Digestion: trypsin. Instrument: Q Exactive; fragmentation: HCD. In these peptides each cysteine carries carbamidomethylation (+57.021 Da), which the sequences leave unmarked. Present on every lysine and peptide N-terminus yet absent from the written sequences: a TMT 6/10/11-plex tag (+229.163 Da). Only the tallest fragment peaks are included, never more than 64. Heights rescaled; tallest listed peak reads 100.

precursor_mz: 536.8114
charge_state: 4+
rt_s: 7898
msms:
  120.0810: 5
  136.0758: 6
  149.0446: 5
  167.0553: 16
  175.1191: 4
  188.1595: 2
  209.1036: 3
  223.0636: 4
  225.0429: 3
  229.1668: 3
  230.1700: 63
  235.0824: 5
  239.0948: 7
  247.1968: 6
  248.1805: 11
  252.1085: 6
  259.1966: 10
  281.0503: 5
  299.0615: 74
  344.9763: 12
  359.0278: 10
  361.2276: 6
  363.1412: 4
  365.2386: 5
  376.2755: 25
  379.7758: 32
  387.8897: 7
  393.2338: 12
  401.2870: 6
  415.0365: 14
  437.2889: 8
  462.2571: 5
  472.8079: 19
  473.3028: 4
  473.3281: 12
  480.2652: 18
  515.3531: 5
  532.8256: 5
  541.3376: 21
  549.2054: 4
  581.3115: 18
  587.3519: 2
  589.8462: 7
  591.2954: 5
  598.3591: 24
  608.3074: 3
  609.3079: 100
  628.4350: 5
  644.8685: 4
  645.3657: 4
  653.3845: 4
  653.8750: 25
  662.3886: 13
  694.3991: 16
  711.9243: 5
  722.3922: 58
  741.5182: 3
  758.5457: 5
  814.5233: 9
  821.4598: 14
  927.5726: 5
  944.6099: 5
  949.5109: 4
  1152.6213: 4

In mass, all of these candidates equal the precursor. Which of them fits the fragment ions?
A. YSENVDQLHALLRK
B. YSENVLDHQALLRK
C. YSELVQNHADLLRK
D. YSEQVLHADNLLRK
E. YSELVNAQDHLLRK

C: YSELVQNHADLLRK. b and y ions matched in the spectrum: 6 for A, 6 for B, 17 for C, 8 for D and 10 for E.

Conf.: very strong
Assigned peaks: 136.08 = immonium Y | 209.10 = HA internal | 230.17 = tag ion | 252.11 = NH internal | 361.23 = y7(3+) | 365.24 = a1 | 376.28 = y1 | 379.78 = y4(2+) | 393.23 = b1 | 437.29 = y5(2+) | 462.26 = b2-18 | 472.81 = y6(2+) | 480.27 = b2 | 515.35 = y2-17 | 532.83 = y7-17(2+) | 541.34 = y7(2+) | 581.31 = a3 | 589.85 = y8-17(2+) | 591.30 = b3-18 | 598.36 = y8(2+) | 609.31 = b3 | 628.44 = y3-17 | 653.38 = y9-18(2+) | 653.88 = y9-17(2+) | 662.39 = y9(2+) | 694.40 = a4 | 711.92 = y10(2+) | 722.39 = b4 | 741.52 = y4-17 | 758.55 = y4 | 821.46 = b5 | 944.61 = y6 | 949.51 = b6